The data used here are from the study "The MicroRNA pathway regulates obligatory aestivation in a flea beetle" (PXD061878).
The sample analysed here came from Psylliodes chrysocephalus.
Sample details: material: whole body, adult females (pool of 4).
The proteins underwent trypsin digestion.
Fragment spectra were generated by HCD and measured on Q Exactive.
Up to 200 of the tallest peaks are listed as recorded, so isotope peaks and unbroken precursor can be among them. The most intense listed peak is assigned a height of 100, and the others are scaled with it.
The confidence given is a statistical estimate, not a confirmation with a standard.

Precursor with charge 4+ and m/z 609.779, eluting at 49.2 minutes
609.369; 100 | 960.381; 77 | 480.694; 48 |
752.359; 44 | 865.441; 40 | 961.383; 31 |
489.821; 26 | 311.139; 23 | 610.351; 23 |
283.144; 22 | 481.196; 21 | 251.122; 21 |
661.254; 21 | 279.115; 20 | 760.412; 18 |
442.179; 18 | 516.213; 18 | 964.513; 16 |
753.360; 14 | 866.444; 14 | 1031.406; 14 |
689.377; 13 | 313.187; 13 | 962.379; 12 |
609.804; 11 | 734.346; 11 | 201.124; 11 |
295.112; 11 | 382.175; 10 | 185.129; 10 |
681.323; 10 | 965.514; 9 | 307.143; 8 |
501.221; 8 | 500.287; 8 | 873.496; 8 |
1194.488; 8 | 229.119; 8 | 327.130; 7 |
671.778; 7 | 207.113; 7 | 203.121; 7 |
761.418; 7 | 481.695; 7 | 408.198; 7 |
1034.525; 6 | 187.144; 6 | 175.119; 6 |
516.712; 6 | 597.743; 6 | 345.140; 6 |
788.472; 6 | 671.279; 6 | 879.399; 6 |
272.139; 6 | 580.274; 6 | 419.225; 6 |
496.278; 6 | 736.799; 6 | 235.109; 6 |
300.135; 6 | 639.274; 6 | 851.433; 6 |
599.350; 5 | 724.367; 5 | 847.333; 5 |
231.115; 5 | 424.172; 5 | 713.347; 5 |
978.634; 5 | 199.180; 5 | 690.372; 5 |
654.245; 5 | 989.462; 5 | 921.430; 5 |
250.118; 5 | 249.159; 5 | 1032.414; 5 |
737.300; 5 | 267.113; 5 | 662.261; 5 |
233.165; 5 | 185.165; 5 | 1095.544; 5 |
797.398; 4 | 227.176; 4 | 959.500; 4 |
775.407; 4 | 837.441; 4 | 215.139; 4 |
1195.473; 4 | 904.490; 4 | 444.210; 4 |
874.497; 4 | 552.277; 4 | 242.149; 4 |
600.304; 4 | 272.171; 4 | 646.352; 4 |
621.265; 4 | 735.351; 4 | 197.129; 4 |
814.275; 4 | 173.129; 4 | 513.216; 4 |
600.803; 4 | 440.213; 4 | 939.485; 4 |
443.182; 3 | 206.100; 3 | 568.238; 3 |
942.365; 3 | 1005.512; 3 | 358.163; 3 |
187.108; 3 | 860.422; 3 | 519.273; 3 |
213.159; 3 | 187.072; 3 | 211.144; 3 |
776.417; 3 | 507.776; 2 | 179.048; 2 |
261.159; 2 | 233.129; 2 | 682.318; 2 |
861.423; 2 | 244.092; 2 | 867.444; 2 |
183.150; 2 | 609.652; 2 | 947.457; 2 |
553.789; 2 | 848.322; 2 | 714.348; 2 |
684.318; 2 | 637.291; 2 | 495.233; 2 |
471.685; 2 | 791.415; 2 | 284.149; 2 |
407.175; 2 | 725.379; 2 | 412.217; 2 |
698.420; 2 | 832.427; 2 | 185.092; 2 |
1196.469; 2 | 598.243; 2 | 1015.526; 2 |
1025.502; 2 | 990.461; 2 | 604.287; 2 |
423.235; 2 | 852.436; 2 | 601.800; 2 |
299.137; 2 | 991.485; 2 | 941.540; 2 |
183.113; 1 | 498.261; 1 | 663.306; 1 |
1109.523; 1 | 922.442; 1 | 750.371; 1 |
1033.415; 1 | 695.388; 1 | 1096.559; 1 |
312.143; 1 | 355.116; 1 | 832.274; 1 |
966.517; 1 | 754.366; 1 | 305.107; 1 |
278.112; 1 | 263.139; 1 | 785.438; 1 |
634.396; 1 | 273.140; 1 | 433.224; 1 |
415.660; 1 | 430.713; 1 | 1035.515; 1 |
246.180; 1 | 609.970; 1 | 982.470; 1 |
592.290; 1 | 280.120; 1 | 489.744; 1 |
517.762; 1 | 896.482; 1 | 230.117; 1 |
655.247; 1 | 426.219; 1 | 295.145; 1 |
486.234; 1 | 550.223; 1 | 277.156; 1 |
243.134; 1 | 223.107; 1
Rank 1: IAEHETALVMFYAP[+15.9949]WC[+57.0215]GHC[+57.0215]K
Chance of being right: 0.80
Runners-up: IAEHETALVMFYAPW[+15.9949]C[+57.0215]GHC[+57.0215]K 0.20
Source protein: Protein disulfide-isomerase (PSYICH_LOCUS4166, A0A9P0CMB4); Taxon: Psylliodes chrysocephalus
Ions assigned for the first candidate: 307.143 is y2 +C[+57.0215]K | 444.210 is y3 +H | 501.221 is y4 +G | 661.254 is y5 +C[+57.0215] | 847.333 is y6 +W | 424.172 is y6 2+ | 960.381 is y7 +P[+15.9949] | 480.694 is y7 2+ | 1031.406 is y8 +A | 516.213 is y8 2+ | 1194.488 is y9 +Y | 597.743 is y9 2+ | 671.279 is y10 2+ +F | 736.799 is y11 2+ +M | 185.129 is b2 +IA | 580.274 is b5 +EHE | 681.323 is b6 +T | 752.359 is b7 +A | 865.441 is b8 +L | 433.224 is b8 2+ | 964.513 is b9 +V | 1095.544 is b10 +M | 415.660 is y6-NH3 2+ | 663.306 is b6-H2O | 734.346 is b7-H2O | 552.277 is a5 | 724.367 is a7 | 837.441 is a8 | 185.092 is int AP[+15.9949] | 185.165 is int LV-CO | 203.121 is int VM-CO | 207.113 is int YA-CO | 213.159 is int LV | 231.115 is int VM | 235.109 is int YA | 251.122 is int MF-CO | 272.139 is int P[+15.9949]W-CO | 279.115 is int MF | 283.144 is int FY-CO | 300.135 is int P[+15.9949]W | 311.139 is int FY | 355.116 is int C[+57.0215]GH | 382.175 is int FYA | 442.179 is int MFY | 513.216 is int MFYA | 654.245 is int P[+15.9949]WC[+57.0215]GH | 814.275 is int P[+15.9949]WC[+57.0215]GHC[+57.0215] | 273.140 is int P[+15.9949]W-CO iso1 | 280.120 is int MF iso1 | 284.149 is int FY-CO iso1 | 312.143 is int FY iso1 | 443.182 is int MFY iso1 | 481.196 is y7 2+ iso1 | 481.695 is y7 2+ iso2 | 516.712 is y8 2+ iso1 | 598.243 is y9 2+ iso1 | 655.247 is int P[+15.9949]WC[+57.0215]GH iso1 | 662.261 is y5 iso1 | 671.778 is y10 2+ iso1 | 735.351 is b7-H2O iso1 | 737.300 is y11 2+ iso1 | 753.360 is b7 iso1 | 754.366 is b7 iso2 | 866.444 is b8 iso1 | 867.444 is b8 iso2 | 961.383 is y7 iso1 | 962.379 is y7 iso2 | 965.514 is b9 iso1 | 966.517 is b9 iso2 | 1032.414 is y8 iso1 | 1033.415 is y8 iso2